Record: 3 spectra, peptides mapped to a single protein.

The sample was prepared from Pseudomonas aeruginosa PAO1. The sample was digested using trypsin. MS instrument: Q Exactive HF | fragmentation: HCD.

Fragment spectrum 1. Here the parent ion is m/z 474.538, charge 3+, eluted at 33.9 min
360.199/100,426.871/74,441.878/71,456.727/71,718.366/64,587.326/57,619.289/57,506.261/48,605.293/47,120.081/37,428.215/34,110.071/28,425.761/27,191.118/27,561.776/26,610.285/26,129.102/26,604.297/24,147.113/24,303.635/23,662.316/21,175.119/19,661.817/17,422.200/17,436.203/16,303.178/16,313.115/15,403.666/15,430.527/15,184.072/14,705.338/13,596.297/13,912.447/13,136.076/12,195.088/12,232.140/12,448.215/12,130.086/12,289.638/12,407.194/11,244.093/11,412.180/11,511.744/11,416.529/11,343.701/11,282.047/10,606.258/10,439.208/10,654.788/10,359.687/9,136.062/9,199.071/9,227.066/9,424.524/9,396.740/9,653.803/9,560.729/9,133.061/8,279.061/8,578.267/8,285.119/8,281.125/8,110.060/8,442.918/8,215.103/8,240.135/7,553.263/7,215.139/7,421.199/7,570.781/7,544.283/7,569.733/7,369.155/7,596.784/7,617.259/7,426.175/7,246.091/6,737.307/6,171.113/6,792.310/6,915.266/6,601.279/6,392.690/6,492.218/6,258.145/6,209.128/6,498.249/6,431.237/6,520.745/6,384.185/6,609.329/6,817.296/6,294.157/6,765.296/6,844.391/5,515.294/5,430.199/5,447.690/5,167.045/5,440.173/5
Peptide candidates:
#1 NS[+79.9663]EVGHMNLGAGR (firm)
Peak annotations:
y_1: 175.12
y_2: 232.14
y_3: 303.18
y_4: 360.20
y_6: 587.33
y_7: 718.37
y_7++: 359.69
y_8++: 428.22
y_9: 912.45
y_9++: 456.73
y_10++: 506.26
y_11++: 570.78
b_2: 282.05
y_9-NH3++: 448.22
y_11-H2O++: 561.78
y_12-H3PO4++: 605.29
b_2-H3PO4: 184.07
b_3-H3PO4: 313.12
b_4-H3PO4: 412.18
b_6-H3PO4: 606.26
b_6-H3PO4++: 303.64
b_7-H3PO4: 737.31
b_7-H3PO4++: 369.16
b_8-H3PO4++: 426.18
precursor-H3PO4+++: 441.88
int LG: 171.11
int GH: 195.09
int MN: 246.09
int VGH: 294.16
int GHMN: 440.17
imm. H: 110.07

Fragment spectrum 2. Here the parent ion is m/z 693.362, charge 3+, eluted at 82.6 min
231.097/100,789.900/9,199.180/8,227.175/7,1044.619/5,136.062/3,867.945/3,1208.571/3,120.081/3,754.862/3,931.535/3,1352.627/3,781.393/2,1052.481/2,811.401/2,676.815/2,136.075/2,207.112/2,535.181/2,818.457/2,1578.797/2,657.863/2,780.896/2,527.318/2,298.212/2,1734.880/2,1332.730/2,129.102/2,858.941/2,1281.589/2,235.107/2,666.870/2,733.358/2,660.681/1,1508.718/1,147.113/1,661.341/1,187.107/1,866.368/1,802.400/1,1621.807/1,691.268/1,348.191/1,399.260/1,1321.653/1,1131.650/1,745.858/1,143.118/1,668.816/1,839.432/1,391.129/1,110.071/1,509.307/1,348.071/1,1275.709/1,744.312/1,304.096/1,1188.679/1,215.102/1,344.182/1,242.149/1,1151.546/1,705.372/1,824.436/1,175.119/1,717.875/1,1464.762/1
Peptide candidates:
#1 LLATQPHGLISGSGMDVGLPD (firm)
Peak annotations:
y_2: 231.10
y_3: 344.18
b_2: 227.18
b_3: 298.21
b_4: 399.26
b_5: 527.32
b_8: 818.46
b_9: 931.54
b_10: 1044.62
b_11: 1131.65
b_12: 1188.68
b_13: 1275.71
b_14: 1332.73
b_14++: 666.87
b_16: 1578.80
b_16++: 789.90
b_17++: 839.43
b_18: 1734.88
b_18++: 867.95
b_5-H2O: 509.31
b_14-H2O++: 657.86
b_16-H2O++: 780.90
b_16-NH3++: 781.39
b_18-H2O++: 858.94
a_2: 199.18
int DV-CO: 187.11
int DV: 215.10
int GMD: 304.10
int SGMD: 391.13
imm. H: 110.07

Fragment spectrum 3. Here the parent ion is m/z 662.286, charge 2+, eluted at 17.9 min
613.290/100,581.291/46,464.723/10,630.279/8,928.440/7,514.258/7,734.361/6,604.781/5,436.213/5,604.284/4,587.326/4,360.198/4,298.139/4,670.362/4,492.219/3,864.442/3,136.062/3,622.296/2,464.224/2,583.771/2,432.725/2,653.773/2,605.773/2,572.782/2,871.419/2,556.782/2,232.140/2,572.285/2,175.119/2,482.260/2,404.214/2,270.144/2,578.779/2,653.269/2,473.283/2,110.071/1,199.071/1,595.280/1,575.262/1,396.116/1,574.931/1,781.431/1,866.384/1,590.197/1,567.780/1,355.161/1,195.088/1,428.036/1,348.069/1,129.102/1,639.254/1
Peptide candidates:
#1 S[+79.9663]EVGHM[+15.9949]NLGAGR (firm)
Peak annotations:
y_1: 175.12
y_2: 232.14
y_4: 360.20
y_5: 473.28
y_6: 587.33
y_7: 734.36
y_8: 871.42
y_8++: 436.21
y_9: 928.44
y_9++: 464.72
y_10++: 514.26
y_11++: 578.78
b_3: 396.12
b_5: 590.20
y_7-CH4SO: 670.36
y_8-CH4SO++: 404.21
y_9-CH4SO: 864.44
y_9-CH4SO++: 432.73
y_10-CH4SO++: 482.26
b_2-H3PO4: 199.07
b_3-H3PO4: 298.14
b_4-H3PO4: 355.16
b_5-H3PO4: 492.22
b_6-H3PO4: 639.25
b_8-H3PO4: 866.38
precursor-H3PO4++: 613.29
precursor-CH4SO++: 630.28
precursor-H2O++: 653.27
int GH: 195.09
imm. H: 110.07
precursor-H2O++ isotope: 653.77

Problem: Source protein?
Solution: 2,3-bisphosphoglycerate-independent phosphoglycerate mutase (gpmI, Q9HU53).

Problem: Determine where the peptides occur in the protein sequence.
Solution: LLATQPHGLISGSGMDVGLPD (38-58), NSEVGHMNLGAGR (63-75), SEVGHMNLGAGR (64-75).

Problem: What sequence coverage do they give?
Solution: The peptides include 34 of the 515 residues of the protein (7%).